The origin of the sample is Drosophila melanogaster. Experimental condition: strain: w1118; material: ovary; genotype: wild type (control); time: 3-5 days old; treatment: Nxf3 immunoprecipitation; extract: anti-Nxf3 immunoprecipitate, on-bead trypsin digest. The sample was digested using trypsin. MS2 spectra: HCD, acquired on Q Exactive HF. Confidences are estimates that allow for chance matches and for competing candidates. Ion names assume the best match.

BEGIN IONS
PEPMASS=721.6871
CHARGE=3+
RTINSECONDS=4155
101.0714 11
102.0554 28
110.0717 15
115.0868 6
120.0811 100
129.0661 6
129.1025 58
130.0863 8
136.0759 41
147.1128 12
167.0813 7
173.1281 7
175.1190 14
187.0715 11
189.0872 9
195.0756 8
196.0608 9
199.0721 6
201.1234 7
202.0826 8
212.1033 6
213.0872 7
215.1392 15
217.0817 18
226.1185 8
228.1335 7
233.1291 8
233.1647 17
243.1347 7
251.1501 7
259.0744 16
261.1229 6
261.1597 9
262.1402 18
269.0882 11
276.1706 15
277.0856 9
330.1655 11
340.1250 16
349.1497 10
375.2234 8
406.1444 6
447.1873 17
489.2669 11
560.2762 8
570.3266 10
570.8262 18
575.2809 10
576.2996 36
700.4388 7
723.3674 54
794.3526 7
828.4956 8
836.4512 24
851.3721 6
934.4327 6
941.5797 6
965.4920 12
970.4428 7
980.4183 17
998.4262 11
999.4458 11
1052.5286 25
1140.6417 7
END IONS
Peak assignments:
mz,ion
147.1128,y1
262.1402,y2
375.2234,y3
489.2669,y4
576.2996,y5
723.3674,y6
836.4512,y7
965.4920,y8
1052.5286,y9
277.0856,b2
998.4262,b8
129.1025,y1-H2O
130.0863,y1-NH3
213.0872,b2-CH4SO
259.0744,b2-H2O
406.1444,b3-H2O
794.3526,b6-H2O
851.3721,b7-H2O
934.4327,b8-CH4SO
980.4183,b8-H2O
102.0554,a1
173.1281,int. IS-CO
187.0715,int. GE
189.0872,int. SE-CO
199.0721,int. SE-H2O
201.1234,int. IS
202.0826,int. SN
215.1392,int. EI-CO
217.0817,int. SE
228.1335,int. NL
233.1291,int. PY-CO
233.1647,int. IF-CO
243.1347,int. EI
261.1229,int. PY
261.1597,int. IF
276.1706,int. FK
330.1655,int. EIS
349.1497,int. FSN
447.1873,int. PYGE
120.0811,Imm-F
136.0759,Imm-Y
Rank 1: EM(ox)FKPYGEISEIFSNLDK
Confidence: almost certain
Elemental formula: C98H147N21O32S; Theoretical neutral mass: 2162.0242 Da; Precursor mass error: +7.1 ppm; Intensity explained: 77%; Bond coverage: 11 of 17; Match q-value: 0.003; Neutral mass: 2162.039 Da; Order taken from the database: E1-M2, F3-E8